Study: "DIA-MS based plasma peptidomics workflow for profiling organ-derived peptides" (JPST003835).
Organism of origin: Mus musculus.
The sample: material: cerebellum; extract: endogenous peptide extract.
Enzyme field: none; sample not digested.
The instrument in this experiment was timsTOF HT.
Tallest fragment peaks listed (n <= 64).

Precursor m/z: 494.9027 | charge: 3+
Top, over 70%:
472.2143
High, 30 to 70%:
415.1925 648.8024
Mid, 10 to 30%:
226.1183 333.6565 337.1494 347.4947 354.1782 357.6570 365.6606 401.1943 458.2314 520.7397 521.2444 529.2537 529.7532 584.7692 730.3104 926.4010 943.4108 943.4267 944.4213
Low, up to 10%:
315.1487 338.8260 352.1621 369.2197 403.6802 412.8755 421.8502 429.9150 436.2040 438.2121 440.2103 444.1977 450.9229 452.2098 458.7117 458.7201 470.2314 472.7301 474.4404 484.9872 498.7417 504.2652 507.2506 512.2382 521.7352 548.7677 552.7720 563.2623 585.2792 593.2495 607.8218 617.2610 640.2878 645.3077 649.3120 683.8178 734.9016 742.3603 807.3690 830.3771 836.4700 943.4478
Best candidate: HPPHM[Oxidation]NVNPQQPA (confidence 98%)
Monoisotopic mass: 1481.6834 Da
Error: +1.9 ppm
Backbone bonds with an ion: 6 of 12
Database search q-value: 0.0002
Species: Mus musculus
Precursor neutral mass: 1481.686 Da
Order not fixed by the main ion series: H1-N6, P12-A13
Fragment assignments:
- b6, 730.31
- b6(2+), 365.66
- b7(2+), 415.19
- b8, 943.43
- b8(2+), 472.21
- b9(2+), 520.74
- b10(2+), 584.77
- b11(2+), 648.80
- b8-17, 926.40
- b11-17(2+), 640.29
- int PQQ, 354.18
- int PPHM[Oxidation]N, 593.25